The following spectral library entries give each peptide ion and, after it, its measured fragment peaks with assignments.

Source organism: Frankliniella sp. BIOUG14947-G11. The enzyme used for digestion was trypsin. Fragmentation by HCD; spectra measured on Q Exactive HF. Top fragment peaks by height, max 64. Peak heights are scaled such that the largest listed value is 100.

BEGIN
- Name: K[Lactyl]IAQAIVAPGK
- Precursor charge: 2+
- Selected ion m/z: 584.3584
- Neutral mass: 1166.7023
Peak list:
  120.081:2
  129.102:5 = y1-H2O
  130.086:2 = y1-NH3
  136.075:3
  147.113:5 = y1
  156.102:51
  173.128:26 = a1
  175.119:1
  200.103:4 = int AQ
  204.134:7 = y2
  241.191:2
  271.139:6 = int AQA
  283.176:4 = y3-H2O
  284.196:2 = int AIV
  286.212:100 = a2
  297.180:2 = b2-NH3
  301.009:1
  301.186:68 = y3
  301.207:2
  313.187:3 = int IAQ
  314.207:23 = b2
  342.177:2
  354.213:3 = y4-H2O
  355.233:3 = int AIVA
  356.228:2
  367.233:1 = b3-H2O
  370.208:2
  372.224:29 = y4
  384.223:6 = int IAQA
  385.244:13 = b3
  395.228:1
  402.270:2
  412.255:2 = int QAIV
  441.244:3
  455.260:2
  455.296:2
  466.266:2
  471.257:2
  471.291:9 = y5
  483.293:5
  496.279:1 = b4-NH3
  509.308:2
  513.302:4 = b4
  526.334:2
  537.303:1
  554.328:8
  556.345:2
  562.291:2
  567.312:2 = b5-NH3
  596.374:2
  597.396:1
  655.413:14 = y7
  669.431:2 = a6
  683.408:2
  697.421:3 = b6
  754.447:2
  766.445:2 = y8-NH3
  783.472:10 = y8
  796.492:2 = b7
  819.471:2
  837.476:2 = y9-NH3
  854.508:65 = y9
  867.531:2 = b8
  967.591:7 = y10
END
P(correct): 90%

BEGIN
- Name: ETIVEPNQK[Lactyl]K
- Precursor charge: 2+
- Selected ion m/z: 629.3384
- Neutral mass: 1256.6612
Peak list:
  110.072:13
  120.081:12
  129.102:7 = y1-H2O
  136.075:5
  140.071:4
  147.113:9 = y1
  156.102:13
  158.964:9
  175.119:9
  185.092:6
  185.165:9 = int IV-CO
  187.144:38 = int TI-CO
  195.077:3
  201.123:5 = int VE-CO
  203.102:6 = a2
  213.087:25 = b2-H2O
  213.159:8 = int IV
  215.138:13 = int TI
  229.118:10 = int VE
  231.097:17 = b2
  244.165:5
  252.134:3
  280.166:5
  298.175:7
  301.012:4
  308.159:11
  326.171:36 = b3-H2O
  343.695:6 = y5^2+
  344.180:13 = b3
  347.229:8 = y2
  395.167:3
  397.244:11
  424.205:7
  425.239:8 = b4-H2O
  438.204:8
  462.266:5
  511.739:3
  533.305:14
  540.276:9 = int PNQK[Lactyl]
  545.256:4
  589.330:6 = y4
  626.778:4
  632.373:10
  669.356:6
  686.313:4
  686.382:100 = y5
  694.339:5
  700.363:4
  709.390:4
  738.340:4
  761.409:12
  770.882:7
  771.378:10
  797.412:25 = y6-H2O
  815.425:37 = y6
  826.395:4
  826.893:6
  835.398:8
  835.898:10
  862.461:19
  875.395:5
  914.492:42 = y7
  1009.528:8
  1027.578:12 = y8
END
P(correct): 90%